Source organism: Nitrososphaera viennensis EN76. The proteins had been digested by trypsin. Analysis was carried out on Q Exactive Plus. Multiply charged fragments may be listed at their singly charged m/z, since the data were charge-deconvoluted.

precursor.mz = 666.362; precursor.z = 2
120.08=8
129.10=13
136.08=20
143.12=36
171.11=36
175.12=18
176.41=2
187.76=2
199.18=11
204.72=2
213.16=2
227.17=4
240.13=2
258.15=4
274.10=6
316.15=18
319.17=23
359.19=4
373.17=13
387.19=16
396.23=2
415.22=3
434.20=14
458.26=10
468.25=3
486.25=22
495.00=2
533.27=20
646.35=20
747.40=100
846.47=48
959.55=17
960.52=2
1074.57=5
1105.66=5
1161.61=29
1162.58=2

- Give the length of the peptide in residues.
  The peptide is 13 residues long.

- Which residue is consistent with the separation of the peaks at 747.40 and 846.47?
  With a residue mass of 99.07, valine (V) matches the gap of 99.07.

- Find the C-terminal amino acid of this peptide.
  The residue is arginine (R).

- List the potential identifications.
  VASDLVTLVDSGR [high]

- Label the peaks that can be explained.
  747.40 = y7, 846.47 = y8, 171.11 = b2, 143.12 = a2, 1161.61 = y11, 319.17 = y3, 486.25 = b5, 533.27 = y5, 646.35 = y6, 316.15 = int(SDL), 175.12 = y1, 959.55 = y9, 387.19 = int(ASDL), 434.20 = y4, 373.17 = b4, 458.26 = a5, 274.10 = int(ASD), 1074.57 = y10, 258.15 = b3, 415.22 = int(SDLV), 468.25 = b5-H2O, 213.16 = int(LV), 240.13 = b3-H2O

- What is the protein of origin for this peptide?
  Putative protease TldD (NVIE_011720, A0A060HJI6), residues 273 to 285.